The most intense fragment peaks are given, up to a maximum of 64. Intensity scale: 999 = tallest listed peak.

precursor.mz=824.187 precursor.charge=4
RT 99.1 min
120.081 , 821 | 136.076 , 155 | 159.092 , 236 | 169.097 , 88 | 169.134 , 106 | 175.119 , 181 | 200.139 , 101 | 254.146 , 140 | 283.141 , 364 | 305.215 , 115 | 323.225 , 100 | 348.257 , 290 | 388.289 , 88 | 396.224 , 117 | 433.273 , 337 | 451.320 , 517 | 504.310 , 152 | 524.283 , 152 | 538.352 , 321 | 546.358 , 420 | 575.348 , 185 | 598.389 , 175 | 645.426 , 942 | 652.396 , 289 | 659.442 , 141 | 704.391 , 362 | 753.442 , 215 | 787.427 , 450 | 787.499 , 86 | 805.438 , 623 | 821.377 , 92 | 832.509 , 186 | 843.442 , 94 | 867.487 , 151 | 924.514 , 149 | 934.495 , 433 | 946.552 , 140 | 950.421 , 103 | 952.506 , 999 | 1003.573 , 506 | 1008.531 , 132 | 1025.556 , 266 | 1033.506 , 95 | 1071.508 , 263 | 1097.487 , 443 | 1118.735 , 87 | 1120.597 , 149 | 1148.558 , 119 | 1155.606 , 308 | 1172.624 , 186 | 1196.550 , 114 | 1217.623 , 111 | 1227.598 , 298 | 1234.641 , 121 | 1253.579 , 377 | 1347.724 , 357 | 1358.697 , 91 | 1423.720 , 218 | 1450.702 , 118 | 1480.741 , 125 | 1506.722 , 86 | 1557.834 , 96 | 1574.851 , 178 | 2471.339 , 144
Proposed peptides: {"[TMTpro]-QAAETFPANIQVVYDGLFGTNTNSK[TMTpro]": "99%"}
Backbone bonds with an ion: 17 of 24; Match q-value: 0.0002; Precursor neutral mass: 3292.719 Da; Order not shown by the fragments: P7-A8, Q11-V12, V13-L17, G19-T20
Fragment annotation:
- imm F, 120.081
- imm Y, 136.076
- internal-PA, 169.097
- internal-PAN, 283.141
- cleaved tag, 305.215
- internal-PANI, 396.224
- b_1, 433.273
- y_1, 451.320
- b_2, 504.310
- internal-PANIQ, 524.283
- y_2, 538.352
- b_3, 575.348
- y_3, 652.396
- b_4, 704.391
- y_4, 753.442
- b_5-H2O, 787.427
- b_5, 805.438
- y_5, 867.487
- a_6, 924.514
- b_6-H2O, 934.495
- b_6, 952.506
- y_7-NH3, 1008.531
- y_7, 1025.556
- b_8, 1120.597
- y_8-NH3, 1155.606
- y_8, 1172.624
- b_9-NH3, 1217.623
- b_9, 1234.641
- b_10, 1347.724
- b_12-NH3, 1557.834
- b_12, 1574.851

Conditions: Organism: Rattus norvegicus. Experimental condition: material: hippocampus; time: aged (70 weeks old at start); tmt mix: ethanol gavage and water gavage rats; fraction: 11. enzyme=trypsin. Mass spectrometer: Q Exactive HF.